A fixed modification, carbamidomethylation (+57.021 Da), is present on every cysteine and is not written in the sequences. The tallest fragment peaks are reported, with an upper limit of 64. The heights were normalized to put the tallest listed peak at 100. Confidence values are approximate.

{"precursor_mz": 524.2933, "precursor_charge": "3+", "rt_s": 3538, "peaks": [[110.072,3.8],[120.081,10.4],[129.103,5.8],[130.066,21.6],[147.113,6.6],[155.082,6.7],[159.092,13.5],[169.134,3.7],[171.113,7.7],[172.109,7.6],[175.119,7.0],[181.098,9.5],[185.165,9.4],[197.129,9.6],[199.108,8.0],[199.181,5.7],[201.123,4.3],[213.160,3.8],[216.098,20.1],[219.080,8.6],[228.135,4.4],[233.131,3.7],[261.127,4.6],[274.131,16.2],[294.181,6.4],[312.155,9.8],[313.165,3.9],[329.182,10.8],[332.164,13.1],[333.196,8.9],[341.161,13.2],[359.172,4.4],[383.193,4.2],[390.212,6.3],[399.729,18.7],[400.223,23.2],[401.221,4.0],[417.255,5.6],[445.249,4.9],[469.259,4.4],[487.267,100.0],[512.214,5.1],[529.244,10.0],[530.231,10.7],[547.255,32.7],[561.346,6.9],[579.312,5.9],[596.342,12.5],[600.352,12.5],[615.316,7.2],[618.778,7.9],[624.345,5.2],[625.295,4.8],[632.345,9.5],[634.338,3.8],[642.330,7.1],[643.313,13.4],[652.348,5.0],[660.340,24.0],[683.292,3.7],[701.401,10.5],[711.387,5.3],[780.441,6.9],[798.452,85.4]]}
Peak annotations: y1 +K 147.113, y2 +W 333.196, y3 +G 390.212, y4 +P 487.267, y5 +L 600.352, y6 +T 701.401, y7 +P 798.452, y7 2+ 399.729, b2 +TN 216.098, b3 +L 329.182, b4 +A 400.223, b5 +M[+15.9949] 547.255, b6 +L 660.340, y1-H2O 129.103, y4-H2O 469.259, y7-H2O 780.441, b3-NH3 312.155, b4-NH3 383.193, b5-H2O 529.244, b5-NH3 530.231, b6-CH4SO 596.342, b6-H2O 642.330, b6-NH3 643.313, a6 632.345, internal-PG 155.082, internal-PT-CO 171.113, internal-PT-H2O 181.098, internal-PT 199.108, internal-AM[+15.9949] 219.080, internal-NL 228.135, internal-M[+15.9949]L-CO 233.131, internal-M[+15.9949]L 261.127, internal-LAM[+15.9949] 332.164, internal-PGW 341.161, internal-LAM[+15.9949]L 445.249, internal-PTLPGW 652.348, imm(W) 159.092
Peptide call: TNLAM[+15.9949]LIPTLPGWK
Confidence: 99%
Mass error: -0.5 ppm | Intensity explained: 75% | Backbone bonds with an ion: 12 of 13 | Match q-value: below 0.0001 | Organism: Frankia alni | Measured neutral mass: 1569.858 Da

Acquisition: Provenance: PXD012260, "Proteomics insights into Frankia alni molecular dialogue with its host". Species of origin: Frankia alni ACN14a. Experimental condition: strain: ACN14a. The peptides come from proteins digested with trypsin. Spectrometer: Q Exactive.